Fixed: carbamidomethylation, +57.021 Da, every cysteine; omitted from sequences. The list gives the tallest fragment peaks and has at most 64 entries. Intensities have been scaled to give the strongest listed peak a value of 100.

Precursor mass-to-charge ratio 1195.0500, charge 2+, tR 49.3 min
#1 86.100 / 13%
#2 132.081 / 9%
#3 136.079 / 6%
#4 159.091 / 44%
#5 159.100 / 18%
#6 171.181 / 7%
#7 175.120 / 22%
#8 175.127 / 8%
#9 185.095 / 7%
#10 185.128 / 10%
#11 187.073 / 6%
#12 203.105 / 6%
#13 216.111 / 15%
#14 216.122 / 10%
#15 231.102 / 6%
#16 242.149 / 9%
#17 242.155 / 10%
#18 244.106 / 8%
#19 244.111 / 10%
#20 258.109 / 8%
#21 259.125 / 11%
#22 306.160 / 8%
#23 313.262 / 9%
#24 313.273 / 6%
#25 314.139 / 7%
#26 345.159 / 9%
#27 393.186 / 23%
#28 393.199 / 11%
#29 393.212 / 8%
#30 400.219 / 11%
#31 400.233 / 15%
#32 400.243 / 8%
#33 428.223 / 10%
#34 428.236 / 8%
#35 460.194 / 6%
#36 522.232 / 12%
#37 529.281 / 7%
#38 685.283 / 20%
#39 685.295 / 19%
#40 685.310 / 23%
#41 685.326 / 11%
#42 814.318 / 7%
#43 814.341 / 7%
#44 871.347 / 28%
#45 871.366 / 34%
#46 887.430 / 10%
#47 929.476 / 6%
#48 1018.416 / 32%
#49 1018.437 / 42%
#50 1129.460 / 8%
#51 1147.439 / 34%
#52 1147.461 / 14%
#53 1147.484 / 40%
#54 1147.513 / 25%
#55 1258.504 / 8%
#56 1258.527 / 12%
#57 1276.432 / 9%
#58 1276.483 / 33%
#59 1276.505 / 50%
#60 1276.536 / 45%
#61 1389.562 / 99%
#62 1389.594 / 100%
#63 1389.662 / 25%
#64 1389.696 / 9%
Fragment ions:
159.091	immonium W
175.120	y1
185.128	b2
242.149	b3
306.160	y2
393.186	y3
400.233	a4
428.223	b4
522.232	y4
529.281	b5
685.295	y5
814.341	y6
871.366	y7
887.430	b8
1018.437	y8
1129.460	y9-H2O
1147.461	y9
1258.504	y10-H2O
1276.505	y10
1389.594	y11
Ranking:
1. ALGWTTEQILEEFGEYESMR (0.99)
Modifications: none
Theoretical neutral mass: 2388.0944 Da
Error: -3.7 ppm
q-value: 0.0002
Taxon: Streptomyces globisporus
Neutral mass: 2388.085 Da
Order not fixed by the main ion series: A1-L2, T6-Q8

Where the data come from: The sample originates from Streptomyces globisporus. Experimental condition: material: mycelium; setting: rhizosphere isolate of wild medicinal plants; medium: ISP-4 broth; time: 3 days growth; extract: intracellular proteins, tryptic digest. The proteins underwent trypsin digestion. Acquisition was done on TripleTOF 5600.